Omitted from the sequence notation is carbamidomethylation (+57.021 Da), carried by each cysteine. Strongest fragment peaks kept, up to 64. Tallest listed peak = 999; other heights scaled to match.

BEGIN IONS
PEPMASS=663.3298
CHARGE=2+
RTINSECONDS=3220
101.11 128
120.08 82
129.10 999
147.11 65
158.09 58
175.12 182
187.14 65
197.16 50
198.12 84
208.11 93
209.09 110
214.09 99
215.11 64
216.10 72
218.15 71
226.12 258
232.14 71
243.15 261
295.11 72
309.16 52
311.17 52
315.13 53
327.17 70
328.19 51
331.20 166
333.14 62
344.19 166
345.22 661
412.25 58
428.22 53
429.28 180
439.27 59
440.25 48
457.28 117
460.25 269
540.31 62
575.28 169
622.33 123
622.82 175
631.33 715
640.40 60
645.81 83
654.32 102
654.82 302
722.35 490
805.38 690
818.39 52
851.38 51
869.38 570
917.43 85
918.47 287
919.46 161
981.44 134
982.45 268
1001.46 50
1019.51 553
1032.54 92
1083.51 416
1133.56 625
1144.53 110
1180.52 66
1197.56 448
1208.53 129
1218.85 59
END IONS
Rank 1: KNTIM[+15.9949]FDDIGR, probability 0.99
Chemical formula: C56H92N16O19S
Calculated monoisotopic mass: 1324.6445 Da
Precursor error: +0.4 ppm
Bond coverage: 10 of 10
Protein match: Ubiquitin-like domain-containing CTD phosphatase 1 (UBLCP1, Q8WVY7)
Protein's organism: Homo sapiens
Measured neutral mass: 1324.645 Da
Order not shown by the fragments: none
Explained peaks:
mz,ion
631.33,precursor-CH4SO++
805.38,y7-CH4SO+
345.22,y3+
1133.56,y10-CH4SO+
869.38,y7+
1019.51,y9-CH4SO+
722.35,y6+
1197.56,y10+
1083.51,y9+
654.82,precursor-NH3++
918.47,y8-CH4SO+
460.25,y4+
243.15,b2+
226.12,b2-NH3+
175.12,y1+
429.28,a4+
575.28,y5+
344.19,b3+
981.44,b8+
101.11,a1+
457.28,b4+
654.32,precursor-H2O++
120.08,immonium F
295.11,internal M[+15.9949]F
216.10,internal NT
232.14,y2+
327.17,b3-NH3+
1180.52,y10-NH3+
215.11,y2-NH3+
540.31,b5-CH4SO+
439.27,b4-H2O+
158.09,y1-NH3+
328.19,y3-NH3+
440.25,b4-NH3+

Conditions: The sample is from Homo sapiens. The proteins were cleaved with trypsin. Spectra were acquired by HCD fragmentation.